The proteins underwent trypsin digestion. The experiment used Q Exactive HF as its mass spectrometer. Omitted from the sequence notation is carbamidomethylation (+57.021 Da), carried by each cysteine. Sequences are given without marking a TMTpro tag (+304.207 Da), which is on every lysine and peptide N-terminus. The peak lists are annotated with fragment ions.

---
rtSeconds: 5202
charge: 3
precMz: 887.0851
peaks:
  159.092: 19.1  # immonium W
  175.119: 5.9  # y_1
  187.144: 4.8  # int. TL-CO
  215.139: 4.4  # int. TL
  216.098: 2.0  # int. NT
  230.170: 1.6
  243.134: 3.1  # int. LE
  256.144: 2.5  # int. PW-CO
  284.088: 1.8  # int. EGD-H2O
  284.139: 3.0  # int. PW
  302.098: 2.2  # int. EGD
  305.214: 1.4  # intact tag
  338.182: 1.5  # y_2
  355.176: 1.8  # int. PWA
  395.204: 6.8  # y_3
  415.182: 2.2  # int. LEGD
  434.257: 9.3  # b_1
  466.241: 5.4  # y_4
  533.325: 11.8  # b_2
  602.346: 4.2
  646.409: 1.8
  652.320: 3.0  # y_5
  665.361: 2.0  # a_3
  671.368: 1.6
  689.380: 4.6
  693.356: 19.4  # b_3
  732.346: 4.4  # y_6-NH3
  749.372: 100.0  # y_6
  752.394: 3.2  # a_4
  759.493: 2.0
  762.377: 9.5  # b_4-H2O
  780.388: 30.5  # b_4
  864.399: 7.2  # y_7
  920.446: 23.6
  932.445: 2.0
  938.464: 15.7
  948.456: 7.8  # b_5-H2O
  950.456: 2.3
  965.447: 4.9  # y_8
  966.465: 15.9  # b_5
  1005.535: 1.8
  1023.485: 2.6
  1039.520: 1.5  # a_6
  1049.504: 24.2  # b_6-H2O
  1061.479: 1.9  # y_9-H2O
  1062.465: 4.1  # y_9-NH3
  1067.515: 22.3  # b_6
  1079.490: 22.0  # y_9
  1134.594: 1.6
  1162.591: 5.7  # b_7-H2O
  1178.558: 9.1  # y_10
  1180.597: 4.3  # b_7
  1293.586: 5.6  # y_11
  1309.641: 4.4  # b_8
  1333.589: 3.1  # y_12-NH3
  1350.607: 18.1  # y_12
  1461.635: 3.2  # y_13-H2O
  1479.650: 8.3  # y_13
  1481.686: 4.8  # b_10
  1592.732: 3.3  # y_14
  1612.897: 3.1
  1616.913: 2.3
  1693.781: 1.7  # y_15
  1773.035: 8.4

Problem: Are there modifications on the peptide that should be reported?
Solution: No, none.

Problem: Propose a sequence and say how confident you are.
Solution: {"EVCSWTLEGDVNTDPWAGYR": "99%"}

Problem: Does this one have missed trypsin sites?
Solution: It has none.